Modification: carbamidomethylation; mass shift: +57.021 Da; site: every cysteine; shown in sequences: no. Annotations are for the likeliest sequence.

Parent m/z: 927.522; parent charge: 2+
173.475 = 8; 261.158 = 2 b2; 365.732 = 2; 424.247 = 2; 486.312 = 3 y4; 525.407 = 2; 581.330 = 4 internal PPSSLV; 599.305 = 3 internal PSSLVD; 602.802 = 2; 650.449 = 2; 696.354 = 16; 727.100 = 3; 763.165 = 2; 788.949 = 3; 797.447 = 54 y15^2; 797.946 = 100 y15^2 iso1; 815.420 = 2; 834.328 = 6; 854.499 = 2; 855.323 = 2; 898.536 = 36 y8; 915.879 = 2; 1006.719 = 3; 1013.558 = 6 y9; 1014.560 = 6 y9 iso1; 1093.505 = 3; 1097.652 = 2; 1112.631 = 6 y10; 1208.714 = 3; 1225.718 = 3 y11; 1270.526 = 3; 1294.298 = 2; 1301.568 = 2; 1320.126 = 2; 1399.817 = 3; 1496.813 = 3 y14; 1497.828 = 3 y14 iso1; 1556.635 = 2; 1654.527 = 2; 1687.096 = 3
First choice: LFPPSSLVDPTLTPLTR
Match confidence: 0.90
Other contenders: n/a
Modified residues: none
Molecular formula: C86H140N20O25
Share of listed intensity explained: 72%
Cleavages seen: 7 of 16
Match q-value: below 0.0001
Precursor neutral mass: 1853.029 Da
Residues whose order the peaks leave open: L1-F2, P4-S6, P10-T13, P14-R17

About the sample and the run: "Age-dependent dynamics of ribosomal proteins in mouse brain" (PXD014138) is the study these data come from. The sample was taken from Mus musculus. The sample: strain: CD-1 IGS. Proteolytic enzyme: trypsin. Which instrument? Orbitrap Fusion.